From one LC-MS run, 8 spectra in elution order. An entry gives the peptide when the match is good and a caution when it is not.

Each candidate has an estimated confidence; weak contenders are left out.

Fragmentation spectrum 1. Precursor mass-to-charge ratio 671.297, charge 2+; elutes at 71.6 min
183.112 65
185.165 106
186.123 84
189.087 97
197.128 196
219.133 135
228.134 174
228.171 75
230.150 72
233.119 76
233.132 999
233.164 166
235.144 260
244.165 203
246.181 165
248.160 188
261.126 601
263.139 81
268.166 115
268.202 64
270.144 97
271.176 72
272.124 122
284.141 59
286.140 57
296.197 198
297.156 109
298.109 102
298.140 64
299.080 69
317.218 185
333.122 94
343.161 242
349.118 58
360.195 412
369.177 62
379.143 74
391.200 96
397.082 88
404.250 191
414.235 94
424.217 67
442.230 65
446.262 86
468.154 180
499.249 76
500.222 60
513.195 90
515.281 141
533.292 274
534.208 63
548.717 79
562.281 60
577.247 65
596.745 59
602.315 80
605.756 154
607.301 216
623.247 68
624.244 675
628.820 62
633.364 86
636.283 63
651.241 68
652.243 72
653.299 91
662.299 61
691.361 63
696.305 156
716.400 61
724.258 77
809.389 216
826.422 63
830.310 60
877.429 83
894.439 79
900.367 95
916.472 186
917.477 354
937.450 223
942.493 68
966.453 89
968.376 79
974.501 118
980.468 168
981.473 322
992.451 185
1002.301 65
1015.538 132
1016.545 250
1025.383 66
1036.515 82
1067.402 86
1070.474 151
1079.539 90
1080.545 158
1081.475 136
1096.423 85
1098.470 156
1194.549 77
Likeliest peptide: unknown

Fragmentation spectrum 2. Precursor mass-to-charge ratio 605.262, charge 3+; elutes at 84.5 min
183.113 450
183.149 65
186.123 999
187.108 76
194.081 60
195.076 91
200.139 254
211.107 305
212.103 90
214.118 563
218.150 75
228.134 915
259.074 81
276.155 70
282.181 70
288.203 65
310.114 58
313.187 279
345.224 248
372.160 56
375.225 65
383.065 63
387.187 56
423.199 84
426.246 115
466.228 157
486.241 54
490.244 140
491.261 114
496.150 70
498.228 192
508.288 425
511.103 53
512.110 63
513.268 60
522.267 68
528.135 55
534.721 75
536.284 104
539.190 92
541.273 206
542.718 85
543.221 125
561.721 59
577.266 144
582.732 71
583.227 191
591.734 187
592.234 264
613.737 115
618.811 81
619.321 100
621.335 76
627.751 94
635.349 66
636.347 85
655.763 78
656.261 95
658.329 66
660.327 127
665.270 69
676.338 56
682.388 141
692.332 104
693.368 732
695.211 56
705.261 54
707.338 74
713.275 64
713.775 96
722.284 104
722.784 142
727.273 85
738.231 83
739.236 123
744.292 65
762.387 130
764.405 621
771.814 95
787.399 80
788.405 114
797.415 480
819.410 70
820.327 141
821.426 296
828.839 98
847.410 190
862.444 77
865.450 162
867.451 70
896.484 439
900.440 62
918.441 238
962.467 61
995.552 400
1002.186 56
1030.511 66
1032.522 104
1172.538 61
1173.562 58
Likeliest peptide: LNVDENPNTAGQYGIR with an iron(III) ion in place of three protons (+52.911 Da) (unlocalised)
Confidence: 90%
Identified fragments: y2 at 288.203, y3 at 345.224, y4 at 508.288, y5 at 636.347, y6 at 693.368, y7 at 764.405, y8 at 865.450, y13^2 at 744.292, b2 at 228.134, b6 at 738.231, y4-17 at 491.261, y5-17 at 619.321, y6-17 at 676.338, y9-17 at 962.467, y11-17 at 1173.562, b2-17 at 211.107, a2 at 200.139, int NVD(fe)E at 511.103

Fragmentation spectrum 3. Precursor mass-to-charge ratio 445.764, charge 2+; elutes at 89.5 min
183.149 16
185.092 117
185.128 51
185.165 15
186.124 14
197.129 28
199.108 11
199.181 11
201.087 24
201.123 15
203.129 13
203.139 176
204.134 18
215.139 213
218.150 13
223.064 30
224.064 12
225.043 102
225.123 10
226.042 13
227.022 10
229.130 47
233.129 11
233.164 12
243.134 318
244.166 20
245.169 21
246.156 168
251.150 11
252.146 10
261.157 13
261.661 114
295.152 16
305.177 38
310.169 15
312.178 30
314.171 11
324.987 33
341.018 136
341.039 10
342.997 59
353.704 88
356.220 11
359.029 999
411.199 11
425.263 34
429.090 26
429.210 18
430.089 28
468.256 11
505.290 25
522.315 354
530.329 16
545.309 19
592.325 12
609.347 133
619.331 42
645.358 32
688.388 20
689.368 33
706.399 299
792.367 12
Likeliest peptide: ALPSPLHR
Confidence: 99%
Identified fragments: y2 at 312.178, y3 at 425.263, y4 at 522.315, y4^2 at 261.661, y5 at 609.347, y5^2 at 305.177, y6 at 706.399, y6^2 at 353.704, b2 at 185.128, y2-17 at 295.152, y4-17 at 505.290, y5-17 at 592.325, y6-18 at 688.388, y6-17 at 689.368

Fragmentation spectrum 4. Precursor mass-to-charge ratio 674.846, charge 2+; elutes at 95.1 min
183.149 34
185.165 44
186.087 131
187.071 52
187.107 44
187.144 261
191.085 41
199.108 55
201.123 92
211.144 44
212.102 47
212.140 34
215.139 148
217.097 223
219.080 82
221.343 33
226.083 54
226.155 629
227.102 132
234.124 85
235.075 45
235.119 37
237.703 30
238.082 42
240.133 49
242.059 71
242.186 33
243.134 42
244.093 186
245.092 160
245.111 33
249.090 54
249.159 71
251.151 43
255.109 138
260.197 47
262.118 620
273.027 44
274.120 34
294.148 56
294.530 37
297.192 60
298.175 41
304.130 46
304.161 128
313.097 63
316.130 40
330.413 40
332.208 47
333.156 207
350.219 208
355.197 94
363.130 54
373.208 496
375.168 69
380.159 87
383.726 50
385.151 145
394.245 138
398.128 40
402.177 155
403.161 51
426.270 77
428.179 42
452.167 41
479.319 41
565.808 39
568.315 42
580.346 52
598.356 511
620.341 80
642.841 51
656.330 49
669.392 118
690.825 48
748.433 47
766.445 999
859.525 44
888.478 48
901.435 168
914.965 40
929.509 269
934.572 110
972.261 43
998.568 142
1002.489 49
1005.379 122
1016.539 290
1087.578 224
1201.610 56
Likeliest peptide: FNASYPAPKPEK
Confidence: 99%
Identified fragments: y3 at 373.208, y5 at 598.356, y6 at 669.392, y7 at 766.445, y7^2 at 383.726, y8 at 929.509, y9 at 1016.539, y10 at 1087.578, y11 at 1201.610, b2 at 262.118, b3 at 333.156, y3-18 at 355.197, y5-18 at 580.346, y7-18 at 748.433, b2-17 at 245.092, b3-17 at 316.130, b4-18 at 402.177, b4-17 at 403.161, a2 at 234.124, int NA at 186.087, int PE-28 at 199.108, int PK at 226.155, int PE at 227.102, int APK at 297.192, int PAPK at 394.245, int PAPKPE at 620.341

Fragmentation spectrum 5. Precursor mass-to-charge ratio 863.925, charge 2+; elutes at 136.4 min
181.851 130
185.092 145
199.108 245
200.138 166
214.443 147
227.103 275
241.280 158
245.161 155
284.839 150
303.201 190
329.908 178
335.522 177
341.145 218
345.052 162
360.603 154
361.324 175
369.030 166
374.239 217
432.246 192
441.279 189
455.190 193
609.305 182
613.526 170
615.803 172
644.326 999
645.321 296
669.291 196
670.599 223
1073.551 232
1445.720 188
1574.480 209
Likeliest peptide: PENNTVSLLDPDEGVK
Confidence: 90%
Identified fragments: y3 at 303.201, y4 at 432.246, y6 at 644.326, b2 at 227.103, b3 at 341.145, b4 at 455.190, a2 at 199.108

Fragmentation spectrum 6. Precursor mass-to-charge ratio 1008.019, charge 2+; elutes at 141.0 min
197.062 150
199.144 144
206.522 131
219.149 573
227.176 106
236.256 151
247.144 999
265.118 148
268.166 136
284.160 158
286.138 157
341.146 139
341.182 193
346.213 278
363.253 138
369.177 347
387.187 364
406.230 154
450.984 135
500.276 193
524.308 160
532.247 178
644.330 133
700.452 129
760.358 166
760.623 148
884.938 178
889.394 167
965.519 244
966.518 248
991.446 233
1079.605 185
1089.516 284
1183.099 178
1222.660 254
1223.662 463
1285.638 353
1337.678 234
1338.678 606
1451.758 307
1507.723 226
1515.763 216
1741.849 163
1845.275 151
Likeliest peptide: IGDTIIDGSISHQLEM(ox)LR picked at isotope +1
Confidence: 25%
Identified fragments: b3 at 286.138, b4 at 387.187, b5 at 500.276, b13 at 1337.678, y8-64 at 965.519, y11-64 at 1222.660, b4-18 at 369.177, y8-64+i at 966.518, y11-64+i at 1223.662, b13+i at 1338.678

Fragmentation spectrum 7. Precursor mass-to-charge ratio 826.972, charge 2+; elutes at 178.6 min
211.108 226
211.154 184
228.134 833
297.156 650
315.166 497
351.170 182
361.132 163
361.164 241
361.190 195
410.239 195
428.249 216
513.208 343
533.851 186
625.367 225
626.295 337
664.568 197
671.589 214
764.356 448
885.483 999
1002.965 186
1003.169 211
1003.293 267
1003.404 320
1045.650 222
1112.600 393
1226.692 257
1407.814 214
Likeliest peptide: VQSIINLPYDHILK
Confidence: 90%
Identified fragments: y5 at 625.367, y7 at 885.483, y9 at 1112.600, b2 at 228.134, b3 at 315.166, b4 at 428.249, b2-17 at 211.108, b3-18 at 297.156, b4-18 at 410.239, int PYDH at 513.208, int PYDHI at 626.295

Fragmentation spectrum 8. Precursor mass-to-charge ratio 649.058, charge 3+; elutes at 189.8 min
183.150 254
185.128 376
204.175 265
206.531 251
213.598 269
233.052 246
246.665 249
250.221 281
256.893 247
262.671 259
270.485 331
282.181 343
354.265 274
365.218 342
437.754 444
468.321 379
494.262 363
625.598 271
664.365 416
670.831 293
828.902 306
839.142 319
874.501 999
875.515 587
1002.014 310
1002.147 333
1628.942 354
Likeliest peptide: IALIGLGYVGLPLAVEFAK picked at isotope +1
Confidence: 90%
Identified fragments: y3 at 365.218, y4 at 494.262, y6 at 664.365, y8 at 874.501, y8^2 at 437.754, b2 at 185.128, b5 at 468.321, y16-18 at 1628.942, int PLA at 282.181

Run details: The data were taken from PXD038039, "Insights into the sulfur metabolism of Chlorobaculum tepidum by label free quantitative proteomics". organism=Chlorobaculum tepidum TLS. Label-free proteomics of the green sulfur bacterium Chlorobaculum tepidum at different metabolic states: sulfur production (10 h), start (20 h) and end (40 h) of sulfur consumption after incubation. Whole cell lysates and purified extracellular sulfur globules were analysed. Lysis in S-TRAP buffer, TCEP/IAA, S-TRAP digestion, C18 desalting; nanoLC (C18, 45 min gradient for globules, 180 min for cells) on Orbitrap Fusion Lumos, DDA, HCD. Sample details: material: whole cell lysate; time: 40 hours post incubation. Peptides were produced with trypsin as the protease. Spectra were acquired by HCD fragmentation.